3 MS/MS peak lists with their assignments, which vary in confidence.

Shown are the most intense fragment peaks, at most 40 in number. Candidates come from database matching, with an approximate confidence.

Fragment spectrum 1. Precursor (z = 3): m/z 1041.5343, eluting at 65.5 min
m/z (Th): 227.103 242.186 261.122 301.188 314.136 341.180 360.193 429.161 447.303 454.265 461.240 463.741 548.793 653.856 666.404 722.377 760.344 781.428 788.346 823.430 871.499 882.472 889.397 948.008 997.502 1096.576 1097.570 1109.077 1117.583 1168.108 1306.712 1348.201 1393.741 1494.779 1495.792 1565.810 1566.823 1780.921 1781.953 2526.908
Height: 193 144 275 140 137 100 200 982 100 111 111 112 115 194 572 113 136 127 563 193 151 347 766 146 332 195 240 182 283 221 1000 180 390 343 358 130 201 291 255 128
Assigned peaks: 666.40: y5, 781.43: y6, 882.47: y7, 997.50: y8, 1096.58: y9, 548.79: y9²⁺, 1306.71: y11, 653.86: y11²⁺, 1393.74: y12, 1494.78: y13, 1565.81: y14, 1780.92: y17, 1117.58: y22²⁺, 1168.11: y23²⁺, 227.10: b2, 314.14: b3, 429.16: b4, 788.35: b7, 889.40: b8, 1109.08: y22-NH3²⁺, 261.12: int. PY, 341.18: int. PGSV, 360.19: int. PYV, 454.27: int. PGSVL, 461.24: int. PYVT, 1097.57: y9 M+1, 1495.79: y13 M+1, 1566.82: y14 M+1
Match: PESDPYVTPGSVLGGTATSPIVDTDHQLLR - near certain, 99%

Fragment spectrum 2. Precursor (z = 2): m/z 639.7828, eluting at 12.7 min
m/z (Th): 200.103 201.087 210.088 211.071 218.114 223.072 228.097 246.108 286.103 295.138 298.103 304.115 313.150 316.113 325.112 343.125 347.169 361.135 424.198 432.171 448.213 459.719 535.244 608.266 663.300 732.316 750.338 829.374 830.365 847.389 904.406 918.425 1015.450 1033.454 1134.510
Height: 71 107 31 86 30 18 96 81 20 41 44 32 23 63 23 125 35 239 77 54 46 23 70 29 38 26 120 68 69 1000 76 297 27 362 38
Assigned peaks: 347.17: y3, 448.21: y4, 535.24: y5, 663.30: y6, 750.34: y7, 847.39: y8, 424.20: y8²⁺, 918.43: y9, 459.72: y9²⁺, 1033.45: y10, 1134.51: y11, 246.11: b2, 361.14: b3, 432.17: b4, 829.37: y8-H2O, 830.37: y8-NH3, 1015.45: y10-H2O, 228.10: b2-H2O, 343.13: b3-H2O, 218.11: a2, 295.14: int. PSQ-H2O, 313.15: int. PSQ
Match: (cam)-STDAPSQSTGDR - very likely, 85%; alternatively another sequence or form - long shot, 15%

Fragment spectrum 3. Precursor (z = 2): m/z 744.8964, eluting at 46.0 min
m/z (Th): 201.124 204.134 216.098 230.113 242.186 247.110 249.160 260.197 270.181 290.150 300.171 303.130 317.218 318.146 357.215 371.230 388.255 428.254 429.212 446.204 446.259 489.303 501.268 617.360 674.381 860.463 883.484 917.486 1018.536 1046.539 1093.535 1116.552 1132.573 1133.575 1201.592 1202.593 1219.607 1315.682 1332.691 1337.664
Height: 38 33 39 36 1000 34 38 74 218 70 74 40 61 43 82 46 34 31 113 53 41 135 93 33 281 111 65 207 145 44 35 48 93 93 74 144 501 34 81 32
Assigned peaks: 260.20: y2, 388.26: y3, 489.30: y4, 617.36: y5, 674.38: y6, 860.46: y7, 917.49: y8, 1018.54: y9, 1132.57: y10, 1219.61: y11, 1332.69: y12, 270.18: b2, 357.22: b3, 371.23: y3-NH3, 1201.59: y11-H2O, 242.19: a2, 201.12: int. LS, 216.10: int. NT, 230.11: int. QT, 303.13: int. SNT, 1133.58: y10 M+1
Match: (cam)-VLSNTGWGQTQIK - likely, 80%; alternatively another sequence or form - long shot, 20%

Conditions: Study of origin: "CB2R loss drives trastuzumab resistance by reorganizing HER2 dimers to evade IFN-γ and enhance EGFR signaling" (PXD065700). Taxon: Homo sapiens. For digestion, trypsin was used. Measured on Q Exactive (HCD).